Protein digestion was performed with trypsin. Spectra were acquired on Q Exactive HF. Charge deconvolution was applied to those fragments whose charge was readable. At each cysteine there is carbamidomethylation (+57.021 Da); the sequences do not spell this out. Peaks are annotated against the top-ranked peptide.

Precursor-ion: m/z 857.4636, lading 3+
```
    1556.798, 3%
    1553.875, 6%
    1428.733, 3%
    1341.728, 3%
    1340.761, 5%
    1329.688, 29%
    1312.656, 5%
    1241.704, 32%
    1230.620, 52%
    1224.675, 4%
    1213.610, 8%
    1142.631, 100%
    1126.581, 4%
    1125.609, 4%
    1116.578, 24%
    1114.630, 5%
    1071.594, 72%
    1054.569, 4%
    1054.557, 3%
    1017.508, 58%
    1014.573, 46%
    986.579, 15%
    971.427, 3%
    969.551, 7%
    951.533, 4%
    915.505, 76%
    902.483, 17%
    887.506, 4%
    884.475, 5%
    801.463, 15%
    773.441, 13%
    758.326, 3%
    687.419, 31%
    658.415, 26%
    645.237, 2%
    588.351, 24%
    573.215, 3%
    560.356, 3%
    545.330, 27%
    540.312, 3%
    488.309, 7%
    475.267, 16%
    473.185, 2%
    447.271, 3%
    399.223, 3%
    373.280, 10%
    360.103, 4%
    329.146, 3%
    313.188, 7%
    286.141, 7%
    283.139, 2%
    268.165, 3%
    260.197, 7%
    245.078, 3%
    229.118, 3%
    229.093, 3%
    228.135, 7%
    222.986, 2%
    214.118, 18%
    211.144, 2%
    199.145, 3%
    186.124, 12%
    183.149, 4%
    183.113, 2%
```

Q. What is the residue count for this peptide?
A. Number of residues: 24.

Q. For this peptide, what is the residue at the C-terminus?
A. Lysine, symbol K.

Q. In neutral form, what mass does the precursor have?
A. The value is 2569.369 Da, the product of (m/z − 1.00728) and 3.

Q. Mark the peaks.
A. 260.197 = y2 +LK | 373.280 = y3 +L | 488.309 = y4 +D | 545.330 = y5 +G | 658.415 = y6 +I | 773.441 = y7 +D | 902.483 = y8 +E | 1017.508 = y9 +D | 1116.578 = y10 +V | 1230.620 = y11 +N | 1329.688 = y12 +V | 475.267 = b4 | 588.351 = b5 +L | 687.419 = b6 +V | 801.463 = b7 +N | 915.505 = b8 +N | 1014.573 = b9 +V | 1071.594 = b10 +G | 1142.631 = b11 +A | 1241.704 = b12 +V | 1340.761 = b13 +V | 1553.875 = b15 +NV | 884.475 = y8-H2O | 1312.656 = y12-NH3 | 1054.569 = b10-NH3 | 1125.609 = b11-NH3 | 1224.675 = b12-NH3 | 447.271 = a4 | 560.356 = a5 | 887.506 = a8 | 986.579 = a9 | 1114.630 = a11 | 186.124 = internal VN-CO | 199.145 = internal VV | 214.118 = internal VN | 228.135 = internal VGA | 229.093 = internal NN | 229.118 = internal DI | 245.078 = internal DE | 286.141 = internal DIG | 313.188 = internal VVN | 329.146 = internal NVD | 360.103 = internal DED | 399.223 = internal IGDL | 473.185 = internal DEDI

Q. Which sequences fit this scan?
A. [Gln->pyro-Glu]-QIIHLVNNVGAVVNVDEDIGDLLK (prob. 99%)

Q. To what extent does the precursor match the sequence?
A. The calculated m/z comes out at 857.4657, for an error of -2.4 ppm.

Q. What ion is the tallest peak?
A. The signal at m/z 1142.631 is annotated b11: the first 11 residues (QIIHLVNNVGA), charge 1+.